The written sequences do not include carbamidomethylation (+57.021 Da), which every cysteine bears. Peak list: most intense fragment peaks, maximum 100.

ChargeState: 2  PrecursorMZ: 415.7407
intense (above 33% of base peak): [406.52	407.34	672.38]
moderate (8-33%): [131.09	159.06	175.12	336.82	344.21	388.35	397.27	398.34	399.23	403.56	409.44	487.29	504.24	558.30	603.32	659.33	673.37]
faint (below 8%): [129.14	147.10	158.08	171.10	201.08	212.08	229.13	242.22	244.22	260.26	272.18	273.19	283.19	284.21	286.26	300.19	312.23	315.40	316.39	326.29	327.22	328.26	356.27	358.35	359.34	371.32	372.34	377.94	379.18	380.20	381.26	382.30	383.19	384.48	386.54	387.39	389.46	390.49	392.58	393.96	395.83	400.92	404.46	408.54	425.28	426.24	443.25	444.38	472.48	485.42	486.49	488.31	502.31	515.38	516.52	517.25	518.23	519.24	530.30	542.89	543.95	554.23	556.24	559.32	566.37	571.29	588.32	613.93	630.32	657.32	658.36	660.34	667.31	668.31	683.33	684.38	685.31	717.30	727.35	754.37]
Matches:
1. SANAVQLK 99%
Precursor error: +1.3 ppm | Cleavages seen: 6 of 7 | Order taken from the database: S1-A2
Explained peaks: y1-H2O 129.14, a2 131.09, y1 147.10, b2 159.06, y2-H2O 242.22, y2 260.26, b3 273.19, b4-NH3 327.22, y6++ 336.82, b4 344.21, y3 388.35, prec-H2O++ 406.52, b5-H2O 425.28, b5-NH3 426.24, b5 443.25, b5 isotope 444.38, y4 487.29, y4 isotope 488.31, b6-NH3 554.23, y5 558.30, y5 isotope 559.32, b6 571.29, b7-NH3 667.31, y6 672.38, y6 isotope 673.37, b7 684.38, b7 isotope 685.31

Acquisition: The sample originates from Magallana gigas. Sample conditions: material: gill mitochondria; extract: phosphoprotein-enriched mitochondrial proteins. Proteolysis: trypsin. Fragments were measured at unit resolution, so match them within 0.5 m/z.